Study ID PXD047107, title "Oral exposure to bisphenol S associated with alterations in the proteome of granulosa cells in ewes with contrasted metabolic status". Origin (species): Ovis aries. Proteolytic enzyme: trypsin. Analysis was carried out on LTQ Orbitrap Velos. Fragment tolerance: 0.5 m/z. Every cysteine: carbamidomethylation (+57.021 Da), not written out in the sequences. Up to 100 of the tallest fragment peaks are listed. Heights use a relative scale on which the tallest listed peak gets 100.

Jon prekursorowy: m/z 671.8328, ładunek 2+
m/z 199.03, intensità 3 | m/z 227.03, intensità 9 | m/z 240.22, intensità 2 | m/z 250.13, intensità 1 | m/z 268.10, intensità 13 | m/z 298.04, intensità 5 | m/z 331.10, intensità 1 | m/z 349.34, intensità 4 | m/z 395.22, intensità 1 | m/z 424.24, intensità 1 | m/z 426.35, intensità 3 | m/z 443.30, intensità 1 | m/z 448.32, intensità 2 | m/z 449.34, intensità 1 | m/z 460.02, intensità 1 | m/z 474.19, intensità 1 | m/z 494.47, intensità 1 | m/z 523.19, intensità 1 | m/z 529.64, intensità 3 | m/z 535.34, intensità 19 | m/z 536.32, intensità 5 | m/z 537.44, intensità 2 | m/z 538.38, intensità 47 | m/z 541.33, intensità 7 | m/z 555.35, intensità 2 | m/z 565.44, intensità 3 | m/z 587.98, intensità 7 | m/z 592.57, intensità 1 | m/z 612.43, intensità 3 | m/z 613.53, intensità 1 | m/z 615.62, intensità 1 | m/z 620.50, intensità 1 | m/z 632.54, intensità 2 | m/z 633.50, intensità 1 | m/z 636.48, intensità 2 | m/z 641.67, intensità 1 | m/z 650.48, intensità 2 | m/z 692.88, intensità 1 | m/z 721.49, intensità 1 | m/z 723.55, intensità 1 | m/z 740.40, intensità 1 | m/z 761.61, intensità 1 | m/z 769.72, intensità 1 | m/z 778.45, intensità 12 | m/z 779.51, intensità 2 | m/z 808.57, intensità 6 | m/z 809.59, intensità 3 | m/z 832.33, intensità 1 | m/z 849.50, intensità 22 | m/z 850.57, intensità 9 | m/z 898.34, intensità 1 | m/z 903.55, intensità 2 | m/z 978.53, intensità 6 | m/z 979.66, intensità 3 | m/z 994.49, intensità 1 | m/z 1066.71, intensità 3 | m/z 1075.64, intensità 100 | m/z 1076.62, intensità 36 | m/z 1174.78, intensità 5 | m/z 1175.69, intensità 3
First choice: APVPEAQDSVSSR
Estimated confidence: 99%
Mods: none
Formula: C55H91N17O22
Intensity explained: 81%
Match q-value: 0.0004
Observed mass: 1341.651 Da
Stretches of unproven order: Q7-D8, S11-R13
What each peak is: y(3) = 349.34, y(4) = 448.32, y(5) = 535.34, y(7) = 778.45, y(8) = 849.50, y(9) = 978.53, y(10) = 1075.64, y(10)^2 = 538.38, y(11) = 1174.78, y(11)^2 = 587.98, y(12)^2 = 636.48, b(3) = 268.10, b(6) = 565.44, b(8) = 808.57, y(6)-H2O = 632.54, a(3) = 240.22, y(5) M+1 = 536.32, y(7) M+1 = 779.51, b(8) M+1 = 809.59, y(8) M+1 = 850.57, y(9) M+1 = 979.66, y(10) M+1 = 1076.62, y(11) M+1 = 1175.69